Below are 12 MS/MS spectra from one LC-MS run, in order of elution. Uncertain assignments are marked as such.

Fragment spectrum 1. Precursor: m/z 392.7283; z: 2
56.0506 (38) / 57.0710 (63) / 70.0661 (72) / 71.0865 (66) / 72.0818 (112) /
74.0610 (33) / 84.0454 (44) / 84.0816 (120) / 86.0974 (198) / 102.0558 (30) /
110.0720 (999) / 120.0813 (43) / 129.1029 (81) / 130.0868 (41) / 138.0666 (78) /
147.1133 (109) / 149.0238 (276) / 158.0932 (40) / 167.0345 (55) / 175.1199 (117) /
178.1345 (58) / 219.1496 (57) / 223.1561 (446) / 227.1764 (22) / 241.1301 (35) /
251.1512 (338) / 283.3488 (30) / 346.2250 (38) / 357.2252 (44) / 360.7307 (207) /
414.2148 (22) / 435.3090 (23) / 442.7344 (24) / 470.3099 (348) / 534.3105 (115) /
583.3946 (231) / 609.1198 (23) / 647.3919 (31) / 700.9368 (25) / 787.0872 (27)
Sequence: unknown

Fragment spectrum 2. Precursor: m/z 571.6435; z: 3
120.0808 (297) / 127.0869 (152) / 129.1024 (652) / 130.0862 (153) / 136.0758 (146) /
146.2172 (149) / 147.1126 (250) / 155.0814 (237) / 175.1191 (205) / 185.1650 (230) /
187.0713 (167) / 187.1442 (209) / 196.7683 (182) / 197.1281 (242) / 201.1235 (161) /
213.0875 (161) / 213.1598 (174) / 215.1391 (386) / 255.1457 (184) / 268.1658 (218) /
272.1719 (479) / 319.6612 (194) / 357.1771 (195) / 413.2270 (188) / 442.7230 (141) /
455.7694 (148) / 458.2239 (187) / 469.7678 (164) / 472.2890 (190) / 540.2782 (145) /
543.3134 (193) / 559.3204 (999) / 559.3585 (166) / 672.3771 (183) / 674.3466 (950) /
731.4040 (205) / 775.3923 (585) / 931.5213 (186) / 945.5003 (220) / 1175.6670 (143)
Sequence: no confident match

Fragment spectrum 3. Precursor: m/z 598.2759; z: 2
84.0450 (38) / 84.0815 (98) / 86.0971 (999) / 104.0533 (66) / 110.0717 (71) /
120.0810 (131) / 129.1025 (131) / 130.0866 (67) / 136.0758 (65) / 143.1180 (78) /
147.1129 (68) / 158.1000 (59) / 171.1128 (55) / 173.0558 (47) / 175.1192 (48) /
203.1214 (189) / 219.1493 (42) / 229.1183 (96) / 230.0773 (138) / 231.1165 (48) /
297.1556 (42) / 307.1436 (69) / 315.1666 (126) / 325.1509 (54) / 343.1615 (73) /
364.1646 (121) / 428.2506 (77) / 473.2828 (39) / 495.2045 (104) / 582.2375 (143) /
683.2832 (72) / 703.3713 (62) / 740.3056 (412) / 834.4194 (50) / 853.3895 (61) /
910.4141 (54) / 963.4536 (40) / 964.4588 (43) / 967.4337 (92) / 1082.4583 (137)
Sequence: unknown

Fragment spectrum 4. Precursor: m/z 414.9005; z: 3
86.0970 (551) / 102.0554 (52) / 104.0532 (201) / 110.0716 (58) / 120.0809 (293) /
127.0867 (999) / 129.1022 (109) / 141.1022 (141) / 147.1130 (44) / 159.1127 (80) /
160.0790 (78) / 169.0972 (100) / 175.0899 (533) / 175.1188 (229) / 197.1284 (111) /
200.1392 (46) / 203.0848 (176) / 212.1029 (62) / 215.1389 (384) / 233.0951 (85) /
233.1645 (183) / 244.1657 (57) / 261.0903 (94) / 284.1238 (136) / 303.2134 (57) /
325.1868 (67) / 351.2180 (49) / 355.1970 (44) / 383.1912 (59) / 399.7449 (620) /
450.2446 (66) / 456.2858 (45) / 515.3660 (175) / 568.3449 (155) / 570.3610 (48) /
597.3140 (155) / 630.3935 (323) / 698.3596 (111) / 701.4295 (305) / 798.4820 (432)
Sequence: no confident match

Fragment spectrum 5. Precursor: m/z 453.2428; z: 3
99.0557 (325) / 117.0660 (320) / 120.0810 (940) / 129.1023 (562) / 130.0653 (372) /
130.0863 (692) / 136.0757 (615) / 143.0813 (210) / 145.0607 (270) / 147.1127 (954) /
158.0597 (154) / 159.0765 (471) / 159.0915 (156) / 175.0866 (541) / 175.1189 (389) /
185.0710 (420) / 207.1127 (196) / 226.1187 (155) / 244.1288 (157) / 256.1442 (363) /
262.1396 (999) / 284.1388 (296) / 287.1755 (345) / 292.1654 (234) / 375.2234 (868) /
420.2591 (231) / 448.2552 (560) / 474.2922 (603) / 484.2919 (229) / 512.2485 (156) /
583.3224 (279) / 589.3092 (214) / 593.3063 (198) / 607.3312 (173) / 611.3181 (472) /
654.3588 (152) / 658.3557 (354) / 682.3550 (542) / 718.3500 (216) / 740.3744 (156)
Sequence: none found

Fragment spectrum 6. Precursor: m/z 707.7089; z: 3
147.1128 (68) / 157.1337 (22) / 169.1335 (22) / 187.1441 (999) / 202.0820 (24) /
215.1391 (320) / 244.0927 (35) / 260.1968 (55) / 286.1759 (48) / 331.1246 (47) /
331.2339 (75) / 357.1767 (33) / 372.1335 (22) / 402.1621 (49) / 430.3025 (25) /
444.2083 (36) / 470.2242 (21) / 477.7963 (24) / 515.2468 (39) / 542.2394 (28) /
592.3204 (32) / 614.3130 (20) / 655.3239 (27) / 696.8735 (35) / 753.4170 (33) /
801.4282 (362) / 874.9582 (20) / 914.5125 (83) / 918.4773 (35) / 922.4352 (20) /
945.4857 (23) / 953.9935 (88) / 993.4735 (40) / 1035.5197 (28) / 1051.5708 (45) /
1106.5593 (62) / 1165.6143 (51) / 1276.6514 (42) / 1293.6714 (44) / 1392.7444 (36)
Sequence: unidentified

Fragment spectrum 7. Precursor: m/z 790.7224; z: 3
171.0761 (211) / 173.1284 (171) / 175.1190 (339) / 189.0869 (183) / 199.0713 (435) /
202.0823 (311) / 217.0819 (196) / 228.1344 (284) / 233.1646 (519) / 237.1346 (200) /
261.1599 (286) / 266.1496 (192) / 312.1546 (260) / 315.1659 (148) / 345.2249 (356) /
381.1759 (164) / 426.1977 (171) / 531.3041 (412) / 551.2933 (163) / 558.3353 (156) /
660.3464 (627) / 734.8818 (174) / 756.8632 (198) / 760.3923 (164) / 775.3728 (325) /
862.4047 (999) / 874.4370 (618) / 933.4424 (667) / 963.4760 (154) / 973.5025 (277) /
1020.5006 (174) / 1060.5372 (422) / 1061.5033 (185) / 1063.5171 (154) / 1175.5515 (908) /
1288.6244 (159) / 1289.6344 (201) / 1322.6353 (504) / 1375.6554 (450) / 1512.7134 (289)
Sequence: unassigned

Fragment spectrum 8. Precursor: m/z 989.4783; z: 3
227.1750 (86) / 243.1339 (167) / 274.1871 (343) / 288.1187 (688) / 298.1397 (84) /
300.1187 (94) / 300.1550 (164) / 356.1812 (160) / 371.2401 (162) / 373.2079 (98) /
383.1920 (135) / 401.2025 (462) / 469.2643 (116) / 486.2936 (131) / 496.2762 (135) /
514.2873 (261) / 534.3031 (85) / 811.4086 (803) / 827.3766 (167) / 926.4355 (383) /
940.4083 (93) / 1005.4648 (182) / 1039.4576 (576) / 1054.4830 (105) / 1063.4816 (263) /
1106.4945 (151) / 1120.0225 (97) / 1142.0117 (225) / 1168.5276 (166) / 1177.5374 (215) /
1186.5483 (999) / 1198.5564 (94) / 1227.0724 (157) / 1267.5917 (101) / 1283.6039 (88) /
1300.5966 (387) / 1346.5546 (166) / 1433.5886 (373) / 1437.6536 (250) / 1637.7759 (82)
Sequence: unidentified

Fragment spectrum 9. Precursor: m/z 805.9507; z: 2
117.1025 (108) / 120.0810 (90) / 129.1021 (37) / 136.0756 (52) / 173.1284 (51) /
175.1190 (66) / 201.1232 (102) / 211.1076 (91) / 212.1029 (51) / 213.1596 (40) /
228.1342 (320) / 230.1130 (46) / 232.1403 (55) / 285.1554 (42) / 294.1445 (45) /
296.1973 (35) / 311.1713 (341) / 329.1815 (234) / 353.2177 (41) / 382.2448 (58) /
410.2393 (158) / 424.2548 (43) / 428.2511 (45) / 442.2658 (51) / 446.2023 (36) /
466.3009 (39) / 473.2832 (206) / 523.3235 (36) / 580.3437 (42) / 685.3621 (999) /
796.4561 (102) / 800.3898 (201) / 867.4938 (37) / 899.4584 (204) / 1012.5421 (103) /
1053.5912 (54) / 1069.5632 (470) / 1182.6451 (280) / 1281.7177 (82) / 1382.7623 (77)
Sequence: not identified

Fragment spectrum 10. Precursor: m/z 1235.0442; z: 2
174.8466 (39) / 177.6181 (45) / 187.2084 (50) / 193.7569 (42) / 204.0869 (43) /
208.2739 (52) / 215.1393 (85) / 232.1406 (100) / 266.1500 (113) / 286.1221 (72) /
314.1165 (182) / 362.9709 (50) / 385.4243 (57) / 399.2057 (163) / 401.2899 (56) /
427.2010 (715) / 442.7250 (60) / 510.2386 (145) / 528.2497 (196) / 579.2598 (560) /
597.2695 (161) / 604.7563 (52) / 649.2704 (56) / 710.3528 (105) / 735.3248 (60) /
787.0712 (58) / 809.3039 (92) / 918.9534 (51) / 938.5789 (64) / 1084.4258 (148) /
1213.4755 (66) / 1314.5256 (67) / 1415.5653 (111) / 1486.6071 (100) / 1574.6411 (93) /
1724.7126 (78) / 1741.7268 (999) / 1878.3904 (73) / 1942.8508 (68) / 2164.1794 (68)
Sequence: unassigned

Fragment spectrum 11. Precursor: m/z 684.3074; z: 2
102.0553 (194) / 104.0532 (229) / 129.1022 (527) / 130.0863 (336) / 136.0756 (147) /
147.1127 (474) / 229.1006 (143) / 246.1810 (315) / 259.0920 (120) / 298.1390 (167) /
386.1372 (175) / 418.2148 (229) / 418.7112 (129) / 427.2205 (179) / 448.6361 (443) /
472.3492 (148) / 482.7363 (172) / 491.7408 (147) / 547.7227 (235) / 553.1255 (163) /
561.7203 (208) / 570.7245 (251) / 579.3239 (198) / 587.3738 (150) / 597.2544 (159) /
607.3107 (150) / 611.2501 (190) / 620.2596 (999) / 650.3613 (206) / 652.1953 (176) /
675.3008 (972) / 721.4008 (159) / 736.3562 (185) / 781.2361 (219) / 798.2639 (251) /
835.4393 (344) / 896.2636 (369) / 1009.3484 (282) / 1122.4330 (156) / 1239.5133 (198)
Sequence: not identified

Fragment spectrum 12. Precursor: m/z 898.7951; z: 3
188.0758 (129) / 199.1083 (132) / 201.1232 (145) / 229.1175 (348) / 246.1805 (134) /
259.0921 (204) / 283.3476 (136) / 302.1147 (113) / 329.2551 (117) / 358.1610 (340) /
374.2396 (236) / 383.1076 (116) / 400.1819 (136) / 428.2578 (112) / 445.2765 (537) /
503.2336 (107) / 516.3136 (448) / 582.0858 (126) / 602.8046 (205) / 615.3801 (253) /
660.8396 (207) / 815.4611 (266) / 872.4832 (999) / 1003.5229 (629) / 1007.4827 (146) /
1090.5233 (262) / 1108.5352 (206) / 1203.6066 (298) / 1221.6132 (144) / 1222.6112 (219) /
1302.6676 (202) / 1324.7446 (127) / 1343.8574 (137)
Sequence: not identified

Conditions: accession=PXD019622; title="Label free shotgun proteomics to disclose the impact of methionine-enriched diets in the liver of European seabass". The biological material was derived from Dicentrarchus labrax. Cleavage enzyme: trypsin. Instrument used: Q Exactive.